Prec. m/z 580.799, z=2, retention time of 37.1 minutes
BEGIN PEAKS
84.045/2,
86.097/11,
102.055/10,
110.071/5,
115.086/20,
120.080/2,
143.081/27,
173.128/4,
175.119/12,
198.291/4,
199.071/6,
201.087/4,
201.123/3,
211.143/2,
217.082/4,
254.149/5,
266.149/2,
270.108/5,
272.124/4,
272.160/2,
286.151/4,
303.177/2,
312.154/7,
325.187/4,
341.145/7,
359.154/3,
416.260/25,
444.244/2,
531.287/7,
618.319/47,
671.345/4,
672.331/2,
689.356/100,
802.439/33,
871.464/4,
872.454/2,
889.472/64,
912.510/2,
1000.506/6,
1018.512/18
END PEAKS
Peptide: AAESLASDLQR (prob. 99%)
Modifications: none
Formula: C47H81N15O19
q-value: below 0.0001
Observed mass: 1159.583 Da
Order not fixed by the main ion series: none
Peak labels:
84.045: E-H2O immonium
86.097: L/I immonium
102.055: E immonium
115.086: a2
143.081: b2
173.128: internal-SL-CO
175.119: y1
199.071: internal-ES-H2O
201.087: internal-AE
201.123: internal-SL
217.082: internal-ES
254.149: internal-SLA-H2O
272.124: b3
272.160: internal-SLA
286.151: y2-NH3
303.177: y2
341.145: b4-H2O
359.154: b4
416.260: y3
531.287: y4
618.319: y5
671.345: y6-H2O
672.331: y6-NH3
689.356: y6
802.439: y7
871.464: y8-H2O
889.472: y8
1000.506: y9-H2O
1018.512: y9

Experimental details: Organism(s): Schistosoma mansoni. For digestion, trypsin was used. Mass spectrometer used: Q Exactive HF.